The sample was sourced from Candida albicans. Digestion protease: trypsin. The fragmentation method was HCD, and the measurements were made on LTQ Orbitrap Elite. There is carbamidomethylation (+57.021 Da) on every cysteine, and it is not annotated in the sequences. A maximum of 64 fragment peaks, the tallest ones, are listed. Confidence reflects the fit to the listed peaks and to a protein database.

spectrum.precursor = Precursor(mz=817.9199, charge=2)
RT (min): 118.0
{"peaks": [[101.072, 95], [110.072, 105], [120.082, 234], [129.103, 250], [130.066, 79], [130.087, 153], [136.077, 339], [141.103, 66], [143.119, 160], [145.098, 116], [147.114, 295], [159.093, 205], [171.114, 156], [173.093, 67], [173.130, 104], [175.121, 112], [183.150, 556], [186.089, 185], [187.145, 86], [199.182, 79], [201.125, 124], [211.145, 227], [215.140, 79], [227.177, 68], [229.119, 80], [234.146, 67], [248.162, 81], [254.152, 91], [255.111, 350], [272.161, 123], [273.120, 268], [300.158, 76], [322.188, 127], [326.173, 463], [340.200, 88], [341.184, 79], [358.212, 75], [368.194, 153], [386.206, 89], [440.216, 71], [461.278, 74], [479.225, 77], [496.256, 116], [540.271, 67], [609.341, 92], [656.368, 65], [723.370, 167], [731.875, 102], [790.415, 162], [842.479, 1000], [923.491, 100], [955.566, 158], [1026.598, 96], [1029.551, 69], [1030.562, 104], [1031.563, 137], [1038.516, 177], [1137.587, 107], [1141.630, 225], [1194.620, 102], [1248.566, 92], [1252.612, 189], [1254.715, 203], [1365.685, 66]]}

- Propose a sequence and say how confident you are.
  TAPLDVDTVFDNSLK [high]

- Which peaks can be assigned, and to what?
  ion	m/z
F immonium	120.082
y1-18	129.103
y1-17	130.087
a2	145.098
y1	147.114
b2	173.093
y4	461.278
y6	723.370
y13^2	731.875
y8	923.491
y9	1038.516
y10	1137.587
y11	1252.612
y12	1365.685

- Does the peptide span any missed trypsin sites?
  Zero.

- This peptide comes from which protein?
  DNA ligase (CAALFM_C300830CA, A0A1D8PJ08), residues 268 to 282.